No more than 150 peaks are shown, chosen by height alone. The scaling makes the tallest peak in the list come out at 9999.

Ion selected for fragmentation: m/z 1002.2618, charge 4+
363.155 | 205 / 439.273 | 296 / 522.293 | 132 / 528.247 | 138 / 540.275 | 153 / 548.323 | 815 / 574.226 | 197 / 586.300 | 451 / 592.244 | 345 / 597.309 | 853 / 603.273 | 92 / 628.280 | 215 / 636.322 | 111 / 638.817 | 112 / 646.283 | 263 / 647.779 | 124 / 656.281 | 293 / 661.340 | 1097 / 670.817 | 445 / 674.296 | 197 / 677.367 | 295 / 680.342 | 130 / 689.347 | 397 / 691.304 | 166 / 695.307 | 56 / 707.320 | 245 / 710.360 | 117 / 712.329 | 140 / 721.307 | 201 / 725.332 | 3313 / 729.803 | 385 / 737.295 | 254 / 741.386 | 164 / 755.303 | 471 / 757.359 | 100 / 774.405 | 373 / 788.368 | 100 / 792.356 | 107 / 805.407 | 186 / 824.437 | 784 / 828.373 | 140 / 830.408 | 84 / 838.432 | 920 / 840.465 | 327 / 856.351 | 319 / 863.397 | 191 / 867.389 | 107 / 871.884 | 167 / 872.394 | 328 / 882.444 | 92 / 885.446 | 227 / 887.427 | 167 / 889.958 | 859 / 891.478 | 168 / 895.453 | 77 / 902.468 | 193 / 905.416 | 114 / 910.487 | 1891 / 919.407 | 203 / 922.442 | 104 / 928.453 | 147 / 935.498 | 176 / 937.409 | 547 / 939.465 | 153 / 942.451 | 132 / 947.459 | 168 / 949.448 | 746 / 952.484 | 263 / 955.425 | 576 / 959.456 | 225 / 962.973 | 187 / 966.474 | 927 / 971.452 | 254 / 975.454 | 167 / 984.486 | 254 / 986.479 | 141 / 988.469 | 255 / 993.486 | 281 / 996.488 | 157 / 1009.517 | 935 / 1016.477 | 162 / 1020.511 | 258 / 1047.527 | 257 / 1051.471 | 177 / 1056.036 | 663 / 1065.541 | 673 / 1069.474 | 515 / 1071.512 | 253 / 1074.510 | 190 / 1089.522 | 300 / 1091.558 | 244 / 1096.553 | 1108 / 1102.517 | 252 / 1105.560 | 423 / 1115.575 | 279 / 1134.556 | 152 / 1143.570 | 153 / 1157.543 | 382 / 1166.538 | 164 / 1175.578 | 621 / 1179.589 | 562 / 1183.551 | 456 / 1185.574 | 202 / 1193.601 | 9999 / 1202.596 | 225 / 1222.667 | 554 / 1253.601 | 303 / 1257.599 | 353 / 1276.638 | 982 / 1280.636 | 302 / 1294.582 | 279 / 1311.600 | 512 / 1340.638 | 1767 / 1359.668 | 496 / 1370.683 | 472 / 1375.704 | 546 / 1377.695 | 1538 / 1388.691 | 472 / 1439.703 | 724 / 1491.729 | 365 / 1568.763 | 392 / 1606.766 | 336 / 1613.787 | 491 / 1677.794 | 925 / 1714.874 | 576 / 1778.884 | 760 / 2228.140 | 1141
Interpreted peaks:
y10 1193.601
y11 1340.638
b22 2228.140
y9 1096.553
y11-CH4SO 1276.638
y8 1009.517
y15^2+ 889.958
y10^2+ 597.309
y4 548.323
y6 824.437
y15 1778.884
y12 1439.703
b21-H2O^2+ 1056.036
y10-H2O 1175.578
y12-CH4SO 1375.704
y11^2+ 670.817
b22-H2O^2+ 1105.560
y13 1568.763
b8 840.465
b12-H2O 1280.636
y5 677.367
y7 952.484
int(PSGQFE) 646.283
b19-H2O^2+ 962.973
b16-H2O^2+ 805.407
b7 741.386
y16^2+ 939.465
y9-NH3^2+ 540.275
Possible peptides:
- LNTVNQAVITEDGSGKVESVSVPLEVM[+15.9949]PSGQFEPLYR, probability 90%
Modified residues: oxidation on M27 | Elemental formula: C175H281N45O60S | Theoretical neutral mass: 4005.0041 Da | Precursor error: +3.5 ppm | Matched intensity: 43% | Cleavages seen: 14 of 36 | Order taken from the database: L1-A7, I9-S21, P23-L24, P34-R37

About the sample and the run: The sample was prepared from Arabidopsis thaliana. Sample conditions: strain: Col-0; time: 2.5 weeks growth; medium: soil, 16 hour photoperiod. The enzyme used for digestion was trypsin. Spectrometer: Q Exactive.